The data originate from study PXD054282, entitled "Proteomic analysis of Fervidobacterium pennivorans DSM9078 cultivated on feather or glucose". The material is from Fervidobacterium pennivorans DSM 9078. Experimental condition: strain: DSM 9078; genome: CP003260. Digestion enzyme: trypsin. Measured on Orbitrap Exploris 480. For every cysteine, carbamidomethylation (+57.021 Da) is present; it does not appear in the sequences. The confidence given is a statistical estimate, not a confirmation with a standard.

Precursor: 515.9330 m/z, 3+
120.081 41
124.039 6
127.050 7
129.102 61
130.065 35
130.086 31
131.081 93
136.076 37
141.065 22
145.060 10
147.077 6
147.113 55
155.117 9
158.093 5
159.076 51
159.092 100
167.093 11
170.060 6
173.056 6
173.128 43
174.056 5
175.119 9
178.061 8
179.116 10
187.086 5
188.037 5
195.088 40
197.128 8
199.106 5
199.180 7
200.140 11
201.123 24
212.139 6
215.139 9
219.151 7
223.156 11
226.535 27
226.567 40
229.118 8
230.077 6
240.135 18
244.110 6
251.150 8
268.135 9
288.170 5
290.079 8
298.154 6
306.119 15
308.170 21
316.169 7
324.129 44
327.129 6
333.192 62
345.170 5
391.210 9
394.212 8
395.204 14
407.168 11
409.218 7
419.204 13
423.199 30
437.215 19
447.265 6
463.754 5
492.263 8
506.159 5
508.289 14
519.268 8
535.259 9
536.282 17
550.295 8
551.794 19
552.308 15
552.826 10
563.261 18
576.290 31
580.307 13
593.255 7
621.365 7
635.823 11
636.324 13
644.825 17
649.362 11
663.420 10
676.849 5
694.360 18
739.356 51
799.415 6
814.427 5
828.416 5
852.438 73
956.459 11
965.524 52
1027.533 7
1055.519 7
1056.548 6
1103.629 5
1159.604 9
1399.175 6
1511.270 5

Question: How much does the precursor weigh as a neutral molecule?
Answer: It comes to 1544.777 Da, via (m/z − 1.00728) × 3.

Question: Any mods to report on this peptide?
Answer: No, none.

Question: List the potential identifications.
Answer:
  GTVEGHIIYGWWK (very high)

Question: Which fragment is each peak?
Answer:
| m/z | ion |
|---|---|
| 147.113 | y1 |
| 333.192 | y2 |
| 519.268 | y3 |
| 576.290 | y4 |
| 739.356 | y5 |
| 852.438 | y6 |
| 965.524 | y7 |
| 551.794 | y8^2+ |
| 1159.604 | y9 |
| 580.307 | y9^2+ |
| 644.825 | y10^2+ |
| 159.076 | b2 |
| 694.360 | b7 |
| 1027.533 | b10 |
| 129.102 | y1-H2O |
| 130.086 | y1-NH3 |
| 316.169 | y2-NH3 |
| 635.823 | y10-H2O^2+ |
| 141.065 | b2-H2O |
| 240.135 | b3-H2O |
| 563.261 | b6-H2O |
| 131.081 | a2 |
| 167.093 | internal GH-CO |
| 173.128 | internal TV-CO |
| 195.088 | internal GH |
| 201.123 | internal TV |
| 223.156 | internal HI-CO |
| 229.118 | internal VE |
| 244.110 | internal GW |
| 251.150 | internal HI |
| 306.119 | internal EGH-H2O |
| 308.170 | internal GHI |
| 324.129 | internal EGH |
| 407.168 | internal YGW |
| 423.199 | internal VEGH |
| 437.215 | internal EGHI |
| 593.255 | internal YGWW |
| 136.076 | immonium Y |
| 159.092 | immonium W |
| 636.324 | y10-H2O^2+ 13C |